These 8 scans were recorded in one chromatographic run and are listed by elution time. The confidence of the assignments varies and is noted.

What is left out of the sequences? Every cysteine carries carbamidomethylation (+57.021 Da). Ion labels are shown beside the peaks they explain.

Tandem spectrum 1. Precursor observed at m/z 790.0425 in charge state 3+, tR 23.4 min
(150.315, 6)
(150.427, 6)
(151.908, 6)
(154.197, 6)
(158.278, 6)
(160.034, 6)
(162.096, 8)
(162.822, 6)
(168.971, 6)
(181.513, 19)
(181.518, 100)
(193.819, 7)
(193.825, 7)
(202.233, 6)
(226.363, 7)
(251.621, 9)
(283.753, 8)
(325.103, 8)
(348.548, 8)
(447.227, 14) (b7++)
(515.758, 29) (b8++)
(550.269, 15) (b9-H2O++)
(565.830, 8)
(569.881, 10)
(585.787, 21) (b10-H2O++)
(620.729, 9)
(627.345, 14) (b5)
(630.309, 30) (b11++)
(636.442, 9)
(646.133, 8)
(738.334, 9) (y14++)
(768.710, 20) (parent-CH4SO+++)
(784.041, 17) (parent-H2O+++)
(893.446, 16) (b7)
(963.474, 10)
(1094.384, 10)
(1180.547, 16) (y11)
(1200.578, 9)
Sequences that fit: {"LREVEHEHSAAMSGM(+15.99)AAQLER": "60%", "LREVEHEHSAAM(+15.99)SGMAAQLER": "30%"}

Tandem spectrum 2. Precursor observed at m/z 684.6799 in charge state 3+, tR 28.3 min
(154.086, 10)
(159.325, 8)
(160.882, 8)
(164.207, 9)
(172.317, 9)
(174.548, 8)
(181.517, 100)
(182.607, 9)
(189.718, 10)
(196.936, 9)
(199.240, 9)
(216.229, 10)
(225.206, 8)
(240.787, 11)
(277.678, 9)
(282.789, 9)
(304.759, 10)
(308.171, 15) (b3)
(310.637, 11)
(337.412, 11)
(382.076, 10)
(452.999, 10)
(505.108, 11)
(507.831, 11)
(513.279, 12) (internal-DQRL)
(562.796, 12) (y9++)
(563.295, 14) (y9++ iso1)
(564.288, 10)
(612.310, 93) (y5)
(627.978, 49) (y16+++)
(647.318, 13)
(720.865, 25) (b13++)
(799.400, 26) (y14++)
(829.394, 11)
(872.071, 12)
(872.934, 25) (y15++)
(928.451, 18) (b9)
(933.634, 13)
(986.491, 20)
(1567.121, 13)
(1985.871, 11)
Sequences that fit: {"LGHFTSAVDQRLDPPNER": "60%", "something else": "40%"}

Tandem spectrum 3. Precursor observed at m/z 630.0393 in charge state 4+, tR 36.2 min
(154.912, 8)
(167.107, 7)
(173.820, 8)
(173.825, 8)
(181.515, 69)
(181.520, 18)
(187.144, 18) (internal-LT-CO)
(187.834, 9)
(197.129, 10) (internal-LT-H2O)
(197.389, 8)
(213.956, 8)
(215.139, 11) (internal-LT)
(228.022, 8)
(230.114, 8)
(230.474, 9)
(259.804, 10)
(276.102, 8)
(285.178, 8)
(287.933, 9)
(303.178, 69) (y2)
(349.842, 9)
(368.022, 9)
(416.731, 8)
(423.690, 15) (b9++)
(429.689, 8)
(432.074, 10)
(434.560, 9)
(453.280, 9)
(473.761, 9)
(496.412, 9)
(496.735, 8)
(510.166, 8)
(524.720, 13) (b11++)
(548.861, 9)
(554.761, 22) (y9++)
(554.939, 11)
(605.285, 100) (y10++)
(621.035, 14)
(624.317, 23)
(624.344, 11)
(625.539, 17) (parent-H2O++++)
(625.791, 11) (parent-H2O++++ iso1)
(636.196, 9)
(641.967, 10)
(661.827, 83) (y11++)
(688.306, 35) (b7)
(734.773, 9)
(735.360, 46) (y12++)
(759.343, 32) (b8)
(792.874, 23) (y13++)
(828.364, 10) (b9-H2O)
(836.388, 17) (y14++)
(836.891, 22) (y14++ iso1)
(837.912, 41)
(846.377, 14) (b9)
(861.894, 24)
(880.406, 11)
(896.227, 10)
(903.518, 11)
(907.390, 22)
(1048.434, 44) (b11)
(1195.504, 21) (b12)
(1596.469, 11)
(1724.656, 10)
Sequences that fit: {"KGWGSGDASSDFLTYQGADRDQR": "90%"}

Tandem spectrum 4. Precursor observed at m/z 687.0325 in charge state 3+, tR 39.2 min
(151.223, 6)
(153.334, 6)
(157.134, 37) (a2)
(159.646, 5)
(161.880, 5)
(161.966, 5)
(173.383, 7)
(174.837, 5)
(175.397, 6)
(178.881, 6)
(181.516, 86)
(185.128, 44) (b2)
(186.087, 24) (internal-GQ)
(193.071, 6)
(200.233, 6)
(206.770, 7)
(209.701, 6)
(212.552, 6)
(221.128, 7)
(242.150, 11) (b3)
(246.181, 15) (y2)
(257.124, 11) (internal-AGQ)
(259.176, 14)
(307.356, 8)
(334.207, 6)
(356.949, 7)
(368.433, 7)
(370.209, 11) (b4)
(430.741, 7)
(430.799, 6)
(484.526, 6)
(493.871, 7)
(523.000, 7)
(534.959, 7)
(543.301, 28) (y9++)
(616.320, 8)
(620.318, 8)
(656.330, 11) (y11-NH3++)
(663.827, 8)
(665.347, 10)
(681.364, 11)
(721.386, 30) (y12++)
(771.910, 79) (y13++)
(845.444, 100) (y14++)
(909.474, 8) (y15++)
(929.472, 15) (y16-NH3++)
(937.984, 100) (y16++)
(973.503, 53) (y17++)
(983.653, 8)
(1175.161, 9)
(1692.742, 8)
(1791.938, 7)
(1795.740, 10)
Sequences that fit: {"LAGQFTLQDERPTNEIVK": "90%"}

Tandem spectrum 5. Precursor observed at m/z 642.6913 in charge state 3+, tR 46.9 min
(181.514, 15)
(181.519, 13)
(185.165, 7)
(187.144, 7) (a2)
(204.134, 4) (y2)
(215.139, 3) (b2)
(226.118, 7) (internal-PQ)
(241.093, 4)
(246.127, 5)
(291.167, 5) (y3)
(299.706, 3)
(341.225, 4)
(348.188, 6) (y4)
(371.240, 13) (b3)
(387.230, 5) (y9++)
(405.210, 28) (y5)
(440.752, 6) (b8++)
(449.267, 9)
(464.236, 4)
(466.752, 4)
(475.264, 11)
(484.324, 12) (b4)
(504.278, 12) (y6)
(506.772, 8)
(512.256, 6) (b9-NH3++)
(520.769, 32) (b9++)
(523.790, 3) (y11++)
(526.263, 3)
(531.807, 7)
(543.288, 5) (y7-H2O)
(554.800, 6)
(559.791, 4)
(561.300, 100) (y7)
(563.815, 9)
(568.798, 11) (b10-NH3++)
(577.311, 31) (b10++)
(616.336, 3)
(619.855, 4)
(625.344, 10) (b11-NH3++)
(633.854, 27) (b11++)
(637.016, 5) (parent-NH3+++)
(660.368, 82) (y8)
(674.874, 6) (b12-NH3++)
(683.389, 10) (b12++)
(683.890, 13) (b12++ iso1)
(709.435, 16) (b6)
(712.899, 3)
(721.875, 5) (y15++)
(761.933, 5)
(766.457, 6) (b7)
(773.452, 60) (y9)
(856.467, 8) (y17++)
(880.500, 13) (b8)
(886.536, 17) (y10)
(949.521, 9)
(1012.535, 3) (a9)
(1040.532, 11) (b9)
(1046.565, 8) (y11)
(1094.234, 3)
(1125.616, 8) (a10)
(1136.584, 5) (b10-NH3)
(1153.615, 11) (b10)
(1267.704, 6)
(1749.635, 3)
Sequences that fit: {"TLRLPQGNCLLVGVGGSGK": "99%"}

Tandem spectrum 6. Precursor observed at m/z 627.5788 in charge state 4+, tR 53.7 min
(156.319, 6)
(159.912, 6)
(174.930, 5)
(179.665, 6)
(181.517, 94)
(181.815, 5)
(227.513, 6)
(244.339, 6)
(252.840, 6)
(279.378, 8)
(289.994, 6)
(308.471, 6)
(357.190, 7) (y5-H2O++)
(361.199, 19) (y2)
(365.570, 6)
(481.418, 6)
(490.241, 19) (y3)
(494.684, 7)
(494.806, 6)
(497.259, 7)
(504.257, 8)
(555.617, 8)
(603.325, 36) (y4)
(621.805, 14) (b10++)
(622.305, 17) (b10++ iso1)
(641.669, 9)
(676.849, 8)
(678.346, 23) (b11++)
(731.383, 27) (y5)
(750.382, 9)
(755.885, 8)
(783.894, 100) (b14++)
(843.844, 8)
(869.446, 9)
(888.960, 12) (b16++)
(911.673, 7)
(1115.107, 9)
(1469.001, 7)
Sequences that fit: {"VDRNQVCRVDLPGGPLQIEWR": "90%"}

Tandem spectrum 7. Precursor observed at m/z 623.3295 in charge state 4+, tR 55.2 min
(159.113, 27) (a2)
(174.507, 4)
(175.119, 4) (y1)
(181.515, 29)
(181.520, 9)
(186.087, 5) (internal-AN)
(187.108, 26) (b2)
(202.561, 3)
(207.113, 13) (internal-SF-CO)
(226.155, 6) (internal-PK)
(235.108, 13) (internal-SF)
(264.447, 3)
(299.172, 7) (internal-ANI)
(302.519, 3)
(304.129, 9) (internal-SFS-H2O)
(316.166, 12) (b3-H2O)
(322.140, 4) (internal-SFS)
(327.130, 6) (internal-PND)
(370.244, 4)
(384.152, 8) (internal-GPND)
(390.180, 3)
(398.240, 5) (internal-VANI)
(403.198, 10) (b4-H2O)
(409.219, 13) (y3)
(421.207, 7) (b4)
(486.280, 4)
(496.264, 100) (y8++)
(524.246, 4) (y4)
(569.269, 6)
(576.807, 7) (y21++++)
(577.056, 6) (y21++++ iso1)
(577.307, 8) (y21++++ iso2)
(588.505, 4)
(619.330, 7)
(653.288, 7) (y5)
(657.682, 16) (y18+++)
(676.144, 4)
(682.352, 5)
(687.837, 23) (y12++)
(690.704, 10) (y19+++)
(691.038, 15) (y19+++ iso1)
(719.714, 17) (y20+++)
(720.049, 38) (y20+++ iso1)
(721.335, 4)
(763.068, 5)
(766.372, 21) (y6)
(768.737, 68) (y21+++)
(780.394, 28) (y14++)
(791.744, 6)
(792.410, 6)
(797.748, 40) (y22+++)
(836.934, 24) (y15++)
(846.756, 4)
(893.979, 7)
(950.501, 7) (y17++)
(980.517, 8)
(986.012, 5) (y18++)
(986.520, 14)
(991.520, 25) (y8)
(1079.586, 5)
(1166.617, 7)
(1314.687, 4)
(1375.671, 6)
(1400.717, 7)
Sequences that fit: {"VSFSVANILGKGPNDPKLEDAYR": "99%"}

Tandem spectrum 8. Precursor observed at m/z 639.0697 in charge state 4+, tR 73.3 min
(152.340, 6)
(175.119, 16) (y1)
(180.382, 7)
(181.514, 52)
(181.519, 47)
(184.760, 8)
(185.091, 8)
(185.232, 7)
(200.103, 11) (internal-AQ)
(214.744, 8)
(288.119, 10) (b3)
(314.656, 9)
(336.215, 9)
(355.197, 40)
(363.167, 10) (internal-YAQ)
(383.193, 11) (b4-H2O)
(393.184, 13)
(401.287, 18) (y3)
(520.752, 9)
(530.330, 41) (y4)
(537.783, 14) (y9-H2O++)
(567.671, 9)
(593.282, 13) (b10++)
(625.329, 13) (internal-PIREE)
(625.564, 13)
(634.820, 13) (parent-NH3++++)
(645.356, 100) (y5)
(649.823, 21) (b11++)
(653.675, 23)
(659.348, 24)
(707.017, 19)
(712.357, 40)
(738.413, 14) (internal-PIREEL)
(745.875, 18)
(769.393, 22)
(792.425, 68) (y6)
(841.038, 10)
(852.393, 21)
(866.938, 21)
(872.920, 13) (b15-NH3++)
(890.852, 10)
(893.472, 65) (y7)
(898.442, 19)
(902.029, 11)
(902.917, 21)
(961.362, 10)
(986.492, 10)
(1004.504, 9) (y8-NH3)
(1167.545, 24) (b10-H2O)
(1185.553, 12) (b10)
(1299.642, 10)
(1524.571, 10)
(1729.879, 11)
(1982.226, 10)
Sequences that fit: {"ETGICPIREELYAQTFDELIR": "90%"}

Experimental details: Sample origin: Chlamydomonas reinhardtii. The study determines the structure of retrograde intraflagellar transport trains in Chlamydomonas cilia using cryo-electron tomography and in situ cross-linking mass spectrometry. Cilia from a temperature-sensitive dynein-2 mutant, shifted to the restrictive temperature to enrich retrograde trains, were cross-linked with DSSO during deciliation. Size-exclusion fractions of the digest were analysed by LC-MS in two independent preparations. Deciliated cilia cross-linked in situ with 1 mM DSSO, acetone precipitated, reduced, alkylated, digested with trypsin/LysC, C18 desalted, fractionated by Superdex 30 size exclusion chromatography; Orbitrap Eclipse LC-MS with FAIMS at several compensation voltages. Recorded for this sample: strain: CC-4422 (dhc1b-3, mt+); genotype: dhc1b-3 temperature-sensitive dynein-2 heavy chain mutant; material: cilia; treatment: 34 °C for 10 hours, in situ DSSO cross-linking; medium: Tris-acetate-phosphate (TAP); extract: DSSO cross-linked peptides, size exclusion chromatography fraction; fraction: SEC C4. The proteins underwent trypsin digestion. MS instrument: Orbitrap Eclipse.